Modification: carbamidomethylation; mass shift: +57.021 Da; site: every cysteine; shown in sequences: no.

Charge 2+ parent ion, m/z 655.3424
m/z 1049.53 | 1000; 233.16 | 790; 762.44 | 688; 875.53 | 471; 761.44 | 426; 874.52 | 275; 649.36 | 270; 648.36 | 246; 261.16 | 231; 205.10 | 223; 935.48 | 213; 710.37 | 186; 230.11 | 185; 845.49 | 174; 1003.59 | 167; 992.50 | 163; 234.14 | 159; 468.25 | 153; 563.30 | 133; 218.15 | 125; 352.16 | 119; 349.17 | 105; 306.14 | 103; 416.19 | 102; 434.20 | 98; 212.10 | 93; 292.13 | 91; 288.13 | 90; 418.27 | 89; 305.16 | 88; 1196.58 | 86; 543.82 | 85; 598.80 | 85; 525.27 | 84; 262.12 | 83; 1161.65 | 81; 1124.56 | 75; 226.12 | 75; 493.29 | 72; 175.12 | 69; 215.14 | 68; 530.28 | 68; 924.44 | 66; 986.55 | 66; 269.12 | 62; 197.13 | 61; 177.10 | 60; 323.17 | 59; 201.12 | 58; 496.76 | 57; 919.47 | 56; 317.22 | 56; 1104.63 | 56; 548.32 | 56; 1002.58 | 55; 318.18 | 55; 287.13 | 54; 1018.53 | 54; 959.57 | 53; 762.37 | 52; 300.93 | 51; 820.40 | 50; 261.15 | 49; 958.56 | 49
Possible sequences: {"LFGGPQFK[hydroxyisobutyryl]DSK": "strong, 90%"}
Theoretical neutral mass: 1308.6714 Da | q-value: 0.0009 | Residues whose order the peaks leave open: P5-Q6, S10-K11
Labelled peaks:
mz,ion
212.10,internal GGP
233.16,a(2)
234.14,y(2)
261.16,b(2)
262.12,internal FGG
318.18,b(3)
349.17,y(3)
468.25,y(7)^2+
496.76,y(8)^2+
525.27,y(9)^2+
563.30,y(4)
598.80,y(10)^2+
710.37,y(5)
935.48,y(7)
992.50,y(8)
1049.53,y(9)
1196.58,y(10)

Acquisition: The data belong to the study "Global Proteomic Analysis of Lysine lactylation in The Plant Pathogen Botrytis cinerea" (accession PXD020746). Sample details: organism: Botrytis cinerea; strain: B05.10; material: mycelium; genotype: wild type; medium: YEPD; extract: anti-lactyllysine enriched tryptic peptides. Enzyme: trypsin. Fragmentation: HCD; instrument: Q Exactive HF.